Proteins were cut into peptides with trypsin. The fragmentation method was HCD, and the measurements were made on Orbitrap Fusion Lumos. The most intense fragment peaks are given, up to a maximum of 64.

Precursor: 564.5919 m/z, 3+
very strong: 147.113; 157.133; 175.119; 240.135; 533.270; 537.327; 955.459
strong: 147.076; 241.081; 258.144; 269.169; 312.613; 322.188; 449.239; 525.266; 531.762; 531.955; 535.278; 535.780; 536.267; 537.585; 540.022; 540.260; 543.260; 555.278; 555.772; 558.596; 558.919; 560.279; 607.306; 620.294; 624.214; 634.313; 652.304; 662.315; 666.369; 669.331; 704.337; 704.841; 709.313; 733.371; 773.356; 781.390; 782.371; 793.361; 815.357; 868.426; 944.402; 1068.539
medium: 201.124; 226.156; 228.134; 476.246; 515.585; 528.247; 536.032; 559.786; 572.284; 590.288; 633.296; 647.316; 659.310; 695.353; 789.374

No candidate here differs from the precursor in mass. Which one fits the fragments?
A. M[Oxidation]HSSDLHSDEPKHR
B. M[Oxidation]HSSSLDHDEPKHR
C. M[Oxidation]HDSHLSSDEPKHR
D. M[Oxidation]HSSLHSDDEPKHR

C: M[Oxidation]HDSHLSSDEPKHR. In terms of matched b and y ions, the counts are 8 for A, 6 for B, 11 for C and 7 for D.

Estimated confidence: high
Fragment assignments:
| m/z | ion |
|---|---|
| 175.119 | y1 |
| 269.169 | y4^2 |
| 312.613 | b5^2 |
| 537.327 | y4 |
| 543.260 | precursor-CH4SO^3 |
| 558.919 | precursor-NH3^3 |
| 624.214 | b5 |
| 666.369 | y5 |
| 704.337 | y12^2 |
| 704.841 | y12^2 iso1 |
| 781.390 | y6 |
| 868.426 | y7 |
| 955.459 | y8 |
| 1068.539 | y9 |